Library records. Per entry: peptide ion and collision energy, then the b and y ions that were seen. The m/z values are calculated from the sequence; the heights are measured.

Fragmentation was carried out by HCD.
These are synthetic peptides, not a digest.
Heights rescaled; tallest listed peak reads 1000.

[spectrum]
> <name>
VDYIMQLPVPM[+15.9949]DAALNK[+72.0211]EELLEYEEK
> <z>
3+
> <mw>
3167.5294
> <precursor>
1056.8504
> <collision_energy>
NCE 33
mz,rel. int.,Annotation
147.113,281,y1
215.103,116,b2
276.155,375,y2
378.166,1000,b3
405.198,276,y3
491.250,530,b4
568.261,853,y4
622.291,198,b5
697.304,758,y5
750.349,424,b6
810.388,569,y6
863.433,483,b7
923.472,484,y7
1052.515,620,y8
1055.498,507,y17^2+
1059.554,132,b9
1181.557,646,y9
1381.673,378,y10
1382.677,236,b23^2+
1495.716,431,y11
1608.800,306,y12
1679.837,191,y13
1865.901,93,y15

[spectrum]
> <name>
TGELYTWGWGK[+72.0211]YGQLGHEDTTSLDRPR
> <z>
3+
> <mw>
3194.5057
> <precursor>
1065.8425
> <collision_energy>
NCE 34
mz,rel. int.,Annotation
159.076,435,b2
175.119,880,y1
272.172,341,y2
288.119,819,b3
401.203,251,b4
428.273,394,y3
945.511,365,y8
1051.517,493,y18^2+
1173.067,1000,y20^2+
1266.107,294,y21^2+
1316.631,443,y22^2+

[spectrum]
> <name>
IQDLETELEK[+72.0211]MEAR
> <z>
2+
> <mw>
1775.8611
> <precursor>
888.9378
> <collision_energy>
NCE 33
mz,rel. int.,Annotation
175.119,403,y1
242.150,223,b2
246.156,139,y2
357.177,378,b3
506.239,109,y4
706.355,186,y5
835.398,204,y6
948.482,714,y7
1077.525,1000,y8
1178.572,525,y9
1307.615,460,y10
1420.699,171,y11
1535.726,481,y12

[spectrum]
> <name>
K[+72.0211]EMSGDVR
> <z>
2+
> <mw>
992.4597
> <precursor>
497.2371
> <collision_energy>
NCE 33
mz,rel. int.,Annotation
175.119,137,y1
267.138,21,y5^2+
274.187,1000,y2
330.166,343,b2
389.214,12,y3
446.236,68,y4
461.206,108,b3
533.268,317,y5
548.238,10,b4
664.308,940,y6
720.287,24,b6
793.351,455,y7

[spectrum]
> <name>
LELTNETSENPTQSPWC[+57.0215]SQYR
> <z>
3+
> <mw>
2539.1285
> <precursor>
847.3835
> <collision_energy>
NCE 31
mz,rel. int.,Annotation
175.119,483,y1
243.134,637,b2
338.182,49,y2
356.218,244,b3
457.266,28,b4
466.241,109,y3
498.721,298,y7^2+
542.237,64,y8^2+
553.273,335,y4
571.309,87,b5
713.304,185,y5
762.338,26,y12^2+
801.399,203,b7
888.431,108,b8
899.383,222,y6
996.436,1000,y7
1017.474,86,b9
1083.468,562,y8
1131.516,142,b10
1211.526,276,y9
1228.569,19,b11
1312.574,74,y10
1523.670,19,y12

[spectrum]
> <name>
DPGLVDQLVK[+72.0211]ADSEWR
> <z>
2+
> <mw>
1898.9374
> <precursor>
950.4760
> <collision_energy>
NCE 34
mz,rel. int.,Annotation
175.119,176,y1
213.087,382,b2
270.108,1000,b3
361.198,326,y2
383.193,471,b4
482.261,328,b5
490.241,38,y3
577.273,521,y4
597.288,73,b6
692.300,165,y5
725.346,93,b7
763.337,295,y6
838.430,121,b8
937.499,66,b9
963.453,583,y7
1062.521,560,y8
1137.615,14,b10
1175.605,351,y9
1303.664,295,y10
1418.691,682,y11
1517.759,417,y12
1630.844,28,y13
1687.865,57,y14

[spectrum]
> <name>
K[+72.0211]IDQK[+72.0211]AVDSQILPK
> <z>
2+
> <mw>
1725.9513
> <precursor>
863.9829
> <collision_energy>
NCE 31
mz,rel. int.,Annotation
147.113,137,y1
244.166,1000,y2
314.207,275,b2
357.250,262,y3
429.234,252,b3
464.261,5,b7^2+
470.334,43,y4
557.293,183,b4
565.290,29,b9^2+
585.840,6,y10^2+
598.392,28,y5
629.320,10,b10^2+
685.424,115,y6
707.383,4,y12^2+
757.409,141,b5
763.925,6,y13^2+
800.451,191,y7
828.446,63,b6
899.520,201,y8
927.515,61,b7
970.557,357,y9
1042.542,38,b8
1129.573,4,b9
1170.673,121,y10
1257.632,34,b10
1298.731,45,y11
1370.716,44,b11
1413.758,236,y12
1483.800,2,b12
1526.842,14,y13

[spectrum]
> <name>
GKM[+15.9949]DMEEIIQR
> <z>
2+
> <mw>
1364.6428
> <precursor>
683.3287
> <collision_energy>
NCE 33
mz,rel. int.,Annotation
175.119,775,y1
186.124,698,b2
303.178,212,y2
333.159,91,b3
416.262,277,y3
448.186,144,b4
529.346,284,y4
654.818,77,y10^2+
658.388,407,y5
708.269,46,b6
787.431,662,y6
837.312,59,b7
918.471,657,y7
950.396,51,b8
1033.498,1000,y8
1180.534,506,y9
1191.538,37,b10